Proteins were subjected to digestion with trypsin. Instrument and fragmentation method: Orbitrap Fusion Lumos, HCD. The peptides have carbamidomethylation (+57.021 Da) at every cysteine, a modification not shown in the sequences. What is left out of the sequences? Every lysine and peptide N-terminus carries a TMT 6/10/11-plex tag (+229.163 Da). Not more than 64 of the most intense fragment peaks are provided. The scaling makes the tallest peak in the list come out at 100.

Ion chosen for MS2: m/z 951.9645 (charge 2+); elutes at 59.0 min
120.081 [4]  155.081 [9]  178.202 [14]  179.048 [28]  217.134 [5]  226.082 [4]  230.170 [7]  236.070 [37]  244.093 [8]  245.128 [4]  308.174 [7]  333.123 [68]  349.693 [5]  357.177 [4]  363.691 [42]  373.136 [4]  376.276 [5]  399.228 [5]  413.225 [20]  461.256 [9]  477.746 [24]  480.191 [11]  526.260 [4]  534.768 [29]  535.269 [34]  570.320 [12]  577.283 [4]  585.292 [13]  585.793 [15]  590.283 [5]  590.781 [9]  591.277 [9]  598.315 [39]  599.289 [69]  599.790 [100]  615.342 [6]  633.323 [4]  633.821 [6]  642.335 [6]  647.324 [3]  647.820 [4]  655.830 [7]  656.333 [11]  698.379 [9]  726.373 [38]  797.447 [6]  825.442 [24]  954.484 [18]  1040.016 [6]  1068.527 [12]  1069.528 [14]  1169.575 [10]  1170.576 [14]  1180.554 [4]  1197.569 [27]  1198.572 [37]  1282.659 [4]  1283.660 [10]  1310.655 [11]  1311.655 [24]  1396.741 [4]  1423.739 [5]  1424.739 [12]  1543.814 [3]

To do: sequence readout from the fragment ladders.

The precursor at m/z 951.9645 with charge 2+ has a neutral mass of 1901.914 Da.

y series from the C-terminal end, starting value H2O + H+ (19.018):
y1 179.048: +160.030 = C(+57.02)
y2 236.070: +57.022 = G
y3 333.123: +97.053 = P
y4 480.191: +147.068 = F
MH+ exceeds the last y ion by 1422.73, corresponding to unidentified residues

b-ion ladder, read starting at the N-terminus, from a single proton (1.007):
b(n) 461.256: +460.249 = tentatively A + C(+57.02), after taking off the terminal +229.16, order unknown
b(n) 598.315: +137.059 = H
b(n) 726.373: +128.058 = Q
b(n) 825.442: +99.069 = V
b(n) 954.484: +129.042 = E
b(n) 1068.527: +114.043 = N
b(n) 1197.569: +129.042 = E
b(n) 1310.655: +113.086 = L/I
b(n) 1423.739: +113.084 = L/I

Combined: (460.249 Da)HQVENELLFPGC. These steps give only the mass of each gap. I and L are not distinguished.

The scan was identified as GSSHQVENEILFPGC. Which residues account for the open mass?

460.249: (+229.16)-GSS, 460.248 by calculation
Calculated mass 1901.914 Da; observed 1901.914 Da.

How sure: confident, 99%
Annotation:
y1 +C 179.048
y2 +G 236.070
y3 +P 333.123
y4 +F 480.191
b3 +GSS 461.256
b4 +H 598.315
b5 +Q 726.373
b6 +V 825.442
b7 +E 954.484
b7++ 477.746
b8 +N 1068.527
b8++ 534.768
b9 +E 1197.569
b9++ 599.289
b10 +I 1310.655
b10++ 655.830
b11 +L 1423.739
b8-NH3++ 526.260
b9-NH3 1180.554
b9-H2O++ 590.283
b9-NH3++ 590.781
b10-NH3++ 647.324
a4 570.320
a5 698.379
a6 797.447
a9 1169.575
a10 1282.659
int PG 155.081
int FP-CO 217.134
int EN-H2O 226.082
int EN 244.093
int FP 245.128
int QVE 357.177
int ENE 373.136
imm(F) 120.081
whole tag 230.170
b8++ M+1 535.269
b9-NH3++ M+1 591.277
b9++ M+1 599.790
b10-NH3++ M+1 647.820
b10++ M+1 656.333
b8 M+1 1069.528
a9 M+1 1170.576
b9 M+1 1198.572